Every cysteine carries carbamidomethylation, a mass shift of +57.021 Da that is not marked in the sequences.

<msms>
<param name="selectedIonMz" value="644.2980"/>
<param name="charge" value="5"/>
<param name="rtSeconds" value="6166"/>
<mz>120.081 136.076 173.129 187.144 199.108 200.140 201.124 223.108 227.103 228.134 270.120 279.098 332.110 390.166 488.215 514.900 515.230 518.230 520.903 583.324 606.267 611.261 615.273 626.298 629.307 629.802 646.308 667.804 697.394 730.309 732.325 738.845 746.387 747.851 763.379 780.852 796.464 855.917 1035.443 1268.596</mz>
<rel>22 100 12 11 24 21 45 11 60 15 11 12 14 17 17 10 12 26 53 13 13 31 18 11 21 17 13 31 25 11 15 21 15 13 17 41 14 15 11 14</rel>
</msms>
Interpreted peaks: {"136.076": "imm. Y", "199.108": "TP internal", "200.140": "a2+", "227.103": "PE internal", "228.134": "b2+", "270.120": "y2+", "279.098": "YD internal", "390.166": "PEY internal", "488.215": "b4-H2O+", "518.230": "y9++", "520.903": "y14+++", "611.261": "y11++", "615.273": "y5+", "667.804": "y12++", "730.309": "y6+", "732.325": "y13++", "738.845": "b12-H2O++", "747.851": "b12++", "763.379": "PKYCLT internal", "780.852": "y14++", "1035.443": "y9+", "1268.596": "b10+"}
Proposed sequence: QVYDPKYCLTPEYPELGEPAHN[+0.9840]HHAHN
Assignment confidence: highly likely
Alternatives: n/a
Elemental formula: C143H201N39O45S
Monoisotopic mass: 3216.4359 Da
Error: +5.5 ppm
Matched intensity: 66%
From protein: Calponin-1 (CNN1, P51911)
Location: 266-292
Observed mass: 3216.454 Da
Order not fixed by the main ion series: Q1-V2, Y3-T10, P11-E12, G17-E18, P19-H21, H23-A25, H26-N27

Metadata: Material from Homo sapiens was analysed. Recorded for this sample: material: FFPE prostate tissue; extract: whole cell protein extract; method: super-SILAC spike-in, SAX fractionation, Q Exactive. The method of fragmentation was HCD.